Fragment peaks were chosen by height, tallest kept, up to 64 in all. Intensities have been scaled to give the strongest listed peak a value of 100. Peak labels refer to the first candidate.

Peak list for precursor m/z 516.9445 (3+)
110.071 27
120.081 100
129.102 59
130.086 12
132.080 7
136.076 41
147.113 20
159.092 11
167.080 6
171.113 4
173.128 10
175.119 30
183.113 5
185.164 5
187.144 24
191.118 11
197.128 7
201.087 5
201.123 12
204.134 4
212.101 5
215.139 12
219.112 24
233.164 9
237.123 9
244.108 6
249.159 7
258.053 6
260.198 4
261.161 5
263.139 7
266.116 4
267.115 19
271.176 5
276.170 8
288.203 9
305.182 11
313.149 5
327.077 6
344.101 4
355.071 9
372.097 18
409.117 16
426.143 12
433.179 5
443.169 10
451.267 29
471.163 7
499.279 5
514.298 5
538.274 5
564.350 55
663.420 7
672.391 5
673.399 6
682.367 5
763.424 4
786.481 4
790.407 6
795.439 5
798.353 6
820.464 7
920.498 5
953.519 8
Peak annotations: 175.12 = y1+ | 682.37 = y5+ | 795.44 = y6+ | 953.52 = y8+ | 219.11 = b2+ | 191.12 = a2+ | 110.07 = imm H | 120.08 = imm F | 136.08 = imm Y
First choice: AFTYLSALQLHER
Estimated confidence: 0.90
Mods: none; Formula: C71H109N19O20; Monoisotopic mass: 1547.8096 Da; Precursor mass error: +1.3 ppm; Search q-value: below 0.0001; Species: Mus musculus; Order not fixed by the main ion series: A1-F2, T3-L5, S6-A7, Q9-E12

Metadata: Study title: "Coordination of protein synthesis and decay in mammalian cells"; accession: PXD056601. Derived from Mus musculus. The study asks how changes in global protein synthesis rates alter protein degradation and dilution rates in mammalian cells. It combines live-cell imaging and modelling with label-free proteomics of mouse fibroblasts (NIH/3T3) and mouse embryonic stem cells (CGR8) treated with cycloheximide or DMSO vehicle. Protease used: trypsin. Spectra were recorded on Orbitrap Exploris 480 using HCD fragmentation.